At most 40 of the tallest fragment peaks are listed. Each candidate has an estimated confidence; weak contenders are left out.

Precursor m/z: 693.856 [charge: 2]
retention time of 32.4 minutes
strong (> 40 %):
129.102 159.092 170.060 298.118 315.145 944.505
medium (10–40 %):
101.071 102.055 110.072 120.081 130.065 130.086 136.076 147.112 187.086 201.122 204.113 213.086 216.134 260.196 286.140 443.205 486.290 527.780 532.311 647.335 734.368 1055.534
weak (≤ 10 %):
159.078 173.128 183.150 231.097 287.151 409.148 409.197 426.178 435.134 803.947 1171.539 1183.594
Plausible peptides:
1. WQQPISN(+0.98)GGSAIK (0.99)
Modified residues: deamidation on N7
Formula: C61H95N17O20
Calculated monoisotopic mass: 1385.6939 Da
Explained intensity: 67%
Bond coverage: 7 of 12
Source protein: Twitchin-like (LOC103512723, A0A3Q0J4R3)
Fragment annotation: [(147.112, "y1"), (260.196, "y2"), (532.311, "y6"), (647.335, "y7"), (734.368, "y8"), (944.505, "y10"), (315.145, "b2"), (443.205, "b3"), (129.102, "y1-H2O"), (130.086, "y1-NH3"), (1055.534, "y11-NH3"), (527.780, "y11-H2O++"), (1183.594, "y12-NH3"), (298.118, "b2-NH3"), (426.178, "b3-NH3"), (287.151, "a2"), (173.128, "internal IS-CO"), (201.122, "internal IS"), (101.071, "Imm-Q"), (159.092, "Imm-W")]

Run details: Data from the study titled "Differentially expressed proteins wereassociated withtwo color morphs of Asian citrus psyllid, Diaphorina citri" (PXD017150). Sample: Diaphorina citri. Proteins were digested with trypsin. Run on Q Exactive.